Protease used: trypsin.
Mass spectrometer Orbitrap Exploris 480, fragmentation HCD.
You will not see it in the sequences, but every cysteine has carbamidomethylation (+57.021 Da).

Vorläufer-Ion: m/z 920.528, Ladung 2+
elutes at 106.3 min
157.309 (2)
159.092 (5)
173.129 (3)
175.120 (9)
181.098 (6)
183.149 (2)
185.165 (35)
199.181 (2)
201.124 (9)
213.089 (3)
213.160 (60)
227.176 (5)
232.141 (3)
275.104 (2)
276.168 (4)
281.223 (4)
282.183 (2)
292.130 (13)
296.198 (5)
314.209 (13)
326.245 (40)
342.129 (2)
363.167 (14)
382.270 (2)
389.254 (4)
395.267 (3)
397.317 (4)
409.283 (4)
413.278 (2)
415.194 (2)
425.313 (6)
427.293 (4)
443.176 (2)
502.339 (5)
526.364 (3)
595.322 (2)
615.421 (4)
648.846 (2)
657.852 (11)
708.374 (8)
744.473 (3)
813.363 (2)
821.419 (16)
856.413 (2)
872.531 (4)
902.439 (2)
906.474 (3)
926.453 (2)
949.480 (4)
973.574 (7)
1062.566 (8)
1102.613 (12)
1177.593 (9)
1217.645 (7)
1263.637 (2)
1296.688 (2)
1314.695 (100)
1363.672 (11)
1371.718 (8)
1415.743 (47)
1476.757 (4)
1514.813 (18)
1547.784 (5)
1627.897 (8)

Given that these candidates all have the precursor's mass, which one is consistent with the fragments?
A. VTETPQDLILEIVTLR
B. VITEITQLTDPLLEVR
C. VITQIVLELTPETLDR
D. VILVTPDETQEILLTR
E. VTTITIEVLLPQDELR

VILVTPDETQEILLTR, listed as D.

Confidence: firm
Peak labels: 1314.695 (y11) | 213.160 (b2) | 1415.743 (y12) | 326.245 (b3) | 185.165 (a2) | 1514.813 (y13) | 314.209 (internal LVT) | 1102.613 (y9) | 657.852 (y11²⁺) | 175.120 (y1) | 201.124 (internal VT) | 708.374 (y12²⁺) | 1627.897 (y14) | 1217.645 (y10) | 973.574 (y8) | 425.313 (b4) | 296.198 (internal LVT-H2O) | 502.339 (y4) | 227.176 (internal IL) | 427.293 (internal ILVT) | 615.421 (y5) | 872.531 (y7) | 397.317 (a4) | 389.254 (y3) | 276.168 (y2) | 213.089 (internal PD) | 526.364 (b5) | 173.129 (internal VT-CO) | 648.846 (y11-H2O²⁺) | 443.176 (internal TPDE) | 199.181 (internal IL-CO) | 342.129 (internal PDE) | 1296.688 (y11-H2O)
Likely interfering peptide: YQALWDLQPESLYGR (2+, m/z 919.96): 232.141 (y2) | 292.130 (b2) | 363.167 (b3) | 595.322 (y5) | 821.419 (y7) | 949.480 (y8) | 1062.566 (y9) | 1177.593 (y10) | 1363.672 (y11) | 1476.757 (y12) | 1547.784 (y13)